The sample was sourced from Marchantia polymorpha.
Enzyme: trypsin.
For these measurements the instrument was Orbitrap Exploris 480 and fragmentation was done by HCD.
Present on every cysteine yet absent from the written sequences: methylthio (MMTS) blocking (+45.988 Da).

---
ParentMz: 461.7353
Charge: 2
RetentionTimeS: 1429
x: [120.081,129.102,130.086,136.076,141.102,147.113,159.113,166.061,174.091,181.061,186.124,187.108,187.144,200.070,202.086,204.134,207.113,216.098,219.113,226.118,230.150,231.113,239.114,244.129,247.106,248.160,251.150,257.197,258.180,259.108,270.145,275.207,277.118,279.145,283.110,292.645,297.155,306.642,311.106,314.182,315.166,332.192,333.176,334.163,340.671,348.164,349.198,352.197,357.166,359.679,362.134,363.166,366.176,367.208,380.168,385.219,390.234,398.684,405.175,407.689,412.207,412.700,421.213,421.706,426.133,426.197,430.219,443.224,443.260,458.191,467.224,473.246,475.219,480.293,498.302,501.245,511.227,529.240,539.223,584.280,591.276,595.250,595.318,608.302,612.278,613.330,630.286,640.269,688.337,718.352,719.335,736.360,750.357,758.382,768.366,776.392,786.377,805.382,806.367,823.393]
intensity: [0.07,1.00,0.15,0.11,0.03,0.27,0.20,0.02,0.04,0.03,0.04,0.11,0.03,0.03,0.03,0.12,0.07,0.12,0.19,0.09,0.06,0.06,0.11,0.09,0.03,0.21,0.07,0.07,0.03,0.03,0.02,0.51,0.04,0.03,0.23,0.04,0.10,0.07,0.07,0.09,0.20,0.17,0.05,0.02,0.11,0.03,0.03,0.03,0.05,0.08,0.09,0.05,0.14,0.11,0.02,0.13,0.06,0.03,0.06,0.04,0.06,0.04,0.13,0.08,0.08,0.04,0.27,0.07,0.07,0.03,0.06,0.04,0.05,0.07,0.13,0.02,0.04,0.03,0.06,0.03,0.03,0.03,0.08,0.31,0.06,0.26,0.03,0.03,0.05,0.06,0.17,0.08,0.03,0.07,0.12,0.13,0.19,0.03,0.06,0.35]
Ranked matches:
  VSQFEQGK [99%]
Modified residues: none
Elemental formula: C40H63N11O14
Calculated mass: 921.4556 Da
Error: +0.5 ppm
Fragment ions:
* 120.081 = Imm-F
* 129.102 = y1-H2O+
* 130.086 = y1-NH3+
* 147.113 = y1+
* 159.113 = a2+
* 186.124 = y2-H2O+
* 187.108 = b2+
* 204.134 = y2+
* 297.155 = b3-H2O+
* 314.182 = y3-H2O+
* 315.166 = b3+
* 332.192 = y3+
* 359.679 = y6-H2O++
* 363.166 = internal SQF
* 405.175 = internal QFE
* 443.224 = y4-H2O+
* 591.276 = b5+
* 608.302 = y5+
* 718.352 = y6-H2O+
* 719.335 = b6+
* 736.360 = y6+
* 805.382 = y7-H2O+
* 806.367 = y7-NH3+
* 823.393 = y7+
Further peaks fit a co-eluting peptide: M[+15.9949]YDIHTK [z=2] - y2+ 248.160, b2+ 311.106, y3+ 385.219, b3+ 426.133, y4+ 498.302, y5+ 613.330, y6+ 776.392